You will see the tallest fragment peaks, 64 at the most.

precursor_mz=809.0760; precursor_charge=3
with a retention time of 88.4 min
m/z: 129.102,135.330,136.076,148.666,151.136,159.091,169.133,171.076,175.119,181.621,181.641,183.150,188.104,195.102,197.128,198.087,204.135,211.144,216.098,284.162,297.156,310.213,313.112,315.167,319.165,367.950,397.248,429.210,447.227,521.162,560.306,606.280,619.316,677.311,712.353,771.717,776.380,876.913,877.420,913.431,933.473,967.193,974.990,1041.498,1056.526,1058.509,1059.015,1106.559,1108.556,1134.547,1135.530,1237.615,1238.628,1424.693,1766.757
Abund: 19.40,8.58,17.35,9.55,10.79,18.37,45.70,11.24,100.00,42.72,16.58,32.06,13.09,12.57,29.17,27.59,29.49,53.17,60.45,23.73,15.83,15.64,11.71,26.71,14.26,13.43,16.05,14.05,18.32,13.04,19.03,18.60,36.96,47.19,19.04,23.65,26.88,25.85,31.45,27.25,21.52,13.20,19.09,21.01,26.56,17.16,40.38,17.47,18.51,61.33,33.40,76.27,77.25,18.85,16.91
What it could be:
#1 LPVSYISQNWPVQHVAASEDGK (99%)
Mods: none
Monoisotopic mass: 2424.2074 Da
Peaks accounted for: 204.135 = y2 | 319.165 = y3 | 606.280 = y6 | 677.311 = y7 | 776.380 = y8 | 913.431 = y9 | 1041.498 = y10 | 1237.615 = y12 | 619.316 = y12²⁺ | 712.353 = y13²⁺ | 876.913 = y16²⁺ | 933.473 = y17²⁺ | 1058.509 = y19²⁺ | 211.144 = b2 | 310.213 = b3 | 397.248 = b4 | 560.306 = b5 | 129.102 = y1-H2O | 183.150 = a2 | 284.162 = internal PVS | 447.227 = internal PVSY | 136.076 = imm Y | 159.091 = imm W | 877.420 = y16²⁺+i | 1059.015 = y19²⁺+i | 1238.628 = y12+i

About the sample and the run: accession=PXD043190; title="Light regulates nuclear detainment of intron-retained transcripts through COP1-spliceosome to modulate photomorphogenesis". Sample species: Arabidopsis thaliana. Cleaved with trypsin. Data were collected with HCD fragmentation on Orbitrap Fusion.